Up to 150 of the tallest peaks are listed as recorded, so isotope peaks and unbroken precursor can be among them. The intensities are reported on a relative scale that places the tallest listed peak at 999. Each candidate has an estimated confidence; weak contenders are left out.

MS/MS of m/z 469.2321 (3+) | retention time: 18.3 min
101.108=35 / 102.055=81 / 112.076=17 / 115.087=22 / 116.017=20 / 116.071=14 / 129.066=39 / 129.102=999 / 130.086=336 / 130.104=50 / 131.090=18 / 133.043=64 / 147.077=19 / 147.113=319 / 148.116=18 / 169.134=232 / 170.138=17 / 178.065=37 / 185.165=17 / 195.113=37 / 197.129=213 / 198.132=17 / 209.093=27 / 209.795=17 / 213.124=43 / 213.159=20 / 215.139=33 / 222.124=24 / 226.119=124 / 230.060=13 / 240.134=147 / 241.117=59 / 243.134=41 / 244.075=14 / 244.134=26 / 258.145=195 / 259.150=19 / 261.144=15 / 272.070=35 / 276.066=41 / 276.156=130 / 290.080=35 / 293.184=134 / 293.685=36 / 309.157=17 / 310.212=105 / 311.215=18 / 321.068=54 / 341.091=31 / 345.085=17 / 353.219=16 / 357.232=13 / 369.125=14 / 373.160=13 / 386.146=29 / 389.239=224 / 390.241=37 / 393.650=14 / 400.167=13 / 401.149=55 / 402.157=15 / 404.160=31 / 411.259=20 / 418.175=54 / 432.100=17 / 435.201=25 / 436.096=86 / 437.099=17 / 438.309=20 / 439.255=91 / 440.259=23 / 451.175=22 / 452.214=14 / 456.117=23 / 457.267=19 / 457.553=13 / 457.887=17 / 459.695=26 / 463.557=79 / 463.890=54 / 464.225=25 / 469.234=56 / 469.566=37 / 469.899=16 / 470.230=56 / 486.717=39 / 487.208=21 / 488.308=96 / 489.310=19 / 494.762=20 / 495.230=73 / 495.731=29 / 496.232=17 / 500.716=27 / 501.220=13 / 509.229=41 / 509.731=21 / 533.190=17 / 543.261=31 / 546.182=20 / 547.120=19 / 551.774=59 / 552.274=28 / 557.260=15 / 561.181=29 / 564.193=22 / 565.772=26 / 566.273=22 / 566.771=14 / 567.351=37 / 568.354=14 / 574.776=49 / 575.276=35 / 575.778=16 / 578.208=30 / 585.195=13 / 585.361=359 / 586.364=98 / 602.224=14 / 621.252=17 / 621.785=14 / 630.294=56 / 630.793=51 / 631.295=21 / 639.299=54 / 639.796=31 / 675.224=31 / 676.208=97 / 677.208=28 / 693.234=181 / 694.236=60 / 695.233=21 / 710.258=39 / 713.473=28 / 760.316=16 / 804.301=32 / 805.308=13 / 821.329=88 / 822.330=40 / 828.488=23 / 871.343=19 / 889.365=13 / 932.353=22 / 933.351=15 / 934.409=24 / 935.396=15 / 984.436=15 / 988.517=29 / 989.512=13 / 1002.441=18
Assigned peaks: {"147.113": "y1 +K", "276.156": "y2 +E", "389.239": "y3 +L", "488.308": "y4 +V", "585.361": "y5 +P", "293.184": "y5++", "357.232": "y6++ +K", "828.488": "y7 +D", "988.517": "y8 +C(+57.02)", "494.762": "y8++", "574.776": "y9++ +C(+57.02)", "639.299": "y10++ +E", "258.145": "b2 +KE", "418.175": "b3 +C(+57.02)", "578.208": "b4 +C(+57.02)", "693.234": "b5 +D", "821.329": "b6 +K", "459.695": "b7++ +P", "509.229": "b8++ +V", "565.772": "b9++ +L", "630.294": "b10++ +E", "129.102": "y1-H2O", "130.086": "y1-NH3", "567.351": "y5-H2O", "240.134": "b2-H2O", "241.117": "b2-NH3", "400.167": "b3-H2O", "401.149": "b3-NH3", "561.181": "b4-NH3", "675.224": "b5-H2O", "676.208": "b5-NH3", "804.301": "b6-NH3", "500.716": "b8-NH3++", "557.260": "b9-NH3++", "621.785": "b10-NH3++", "101.108": "a1", "463.557": "prec-NH3+++", "469.234": "prec+++", "169.134": "internal PV-CO", "185.165": "internal VL-CO", "197.129": "internal PV", "213.159": "internal VL", "215.139": "internal LE-CO", "243.134": "internal LE", "272.070": "internal EC(+57.02)-H2O", "276.066": "internal C(+57.02)D", "290.080": "internal EC(+57.02)", "310.212": "internal PVL", "321.068": "internal C(+57.02)C(+57.02)", "404.160": "internal C(+57.02)DK", "436.096": "internal C(+57.02)C(+57.02)D", "438.309": "internal KPVL", "439.255": "internal PVLE", "564.193": "internal C(+57.02)C(+57.02)DK", "102.055": "Imm-E", "133.043": "Imm-C(cam)", "130.104": "y1-H2O 13C", "131.090": "y1-NH3 13C", "148.116": "y1 13C", "170.138": "internal PV-CO 13C", "198.132": "internal PV 13C", "259.150": "b2 13C", "293.685": "y5++ 13C", "311.215": "internal PVL 13C", "390.241": "y3 13C", "437.099": "internal C(+57.02)C(+57.02)D 13C", "440.259": "internal PVLE 13C", "463.890": "prec-NH3+++ 13C", "464.225": "prec-NH3+++ 13C2", "469.566": "prec+++ 13C", "469.899": "prec+++ 13C2", "489.310": "y4 13C", "501.220": "b8-NH3++ 13C", "509.731": "b8++ 13C", "566.273": "b9++ 13C", "566.771": "b9++ 13C2", "568.354": "y5-H2O 13C", "575.276": "y9++ 13C", "575.778": "y9++ 13C2", "586.364": "y5 13C", "630.793": "b10++ 13C", "631.295": "b10++ 13C2", "639.796": "y10++ 13C", "677.208": "b5-NH3 13C", "694.236": "b5 13C", "695.233": "b5 13C2", "805.308": "b6-NH3 13C", "822.330": "b6 13C", "989.512": "y8 13C"}
Suggested sequence: KEC(+57.02)C(+57.02)DKPVLEK
Chance of being right: 0.99
Share of listed intensity explained: 81% | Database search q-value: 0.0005 | Neutral mass: 1404.674 Da | Peptide ends: one end was not made by the enzyme

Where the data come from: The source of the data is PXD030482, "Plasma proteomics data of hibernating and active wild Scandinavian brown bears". The sample originates from Ursus arctos arctos. Sample details: material: blood plasma (EDTA); extract: 50K MWCO filter permeate. Protease used: trypsin. Acquired on Q Exactive HF with HCD.